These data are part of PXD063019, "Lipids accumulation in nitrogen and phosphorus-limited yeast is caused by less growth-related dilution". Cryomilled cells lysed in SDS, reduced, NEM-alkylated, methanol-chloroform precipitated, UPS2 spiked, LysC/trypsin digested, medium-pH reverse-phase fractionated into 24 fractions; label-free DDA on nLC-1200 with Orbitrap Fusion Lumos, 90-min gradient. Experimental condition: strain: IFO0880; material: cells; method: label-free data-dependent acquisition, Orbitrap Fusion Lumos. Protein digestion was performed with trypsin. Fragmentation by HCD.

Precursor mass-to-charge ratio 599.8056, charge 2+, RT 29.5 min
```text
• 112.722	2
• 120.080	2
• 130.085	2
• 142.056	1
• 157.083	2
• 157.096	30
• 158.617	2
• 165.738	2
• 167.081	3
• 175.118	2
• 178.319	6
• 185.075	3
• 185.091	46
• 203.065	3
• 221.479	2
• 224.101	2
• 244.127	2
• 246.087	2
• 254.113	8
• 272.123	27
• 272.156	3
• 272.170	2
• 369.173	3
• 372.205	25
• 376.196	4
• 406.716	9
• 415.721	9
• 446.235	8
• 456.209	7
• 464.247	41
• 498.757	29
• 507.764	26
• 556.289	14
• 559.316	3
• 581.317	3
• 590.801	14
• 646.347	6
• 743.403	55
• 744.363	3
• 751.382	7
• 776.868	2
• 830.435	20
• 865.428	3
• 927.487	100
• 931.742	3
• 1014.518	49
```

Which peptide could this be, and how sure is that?
SPSPSPSLSSPR
Certainty: 99%
Alternative assignments: none found

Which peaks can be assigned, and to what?
157.096 is a2, 167.081 is b2-H2O, 175.118 is y1, 185.091 is b2, 244.127 is a3, 254.113 is b3-H2O, 272.123 is b3, 272.170 is y2, 369.173 is b4, 372.205 is y7 2+, 406.716 is y8-H2O 2+, 415.721 is y8 2+, 446.235 is y4, 456.209 is b5, 464.247 is y9 2+, 498.757 is y10-H2O 2+, 507.764 is y10 2+, 556.289 is y11 2+, 559.316 is y5, 590.801 is prec-H2O 2+, 646.347 is y6, 743.403 is y7, 830.435 is y8, 927.487 is y9, 1014.518 is y10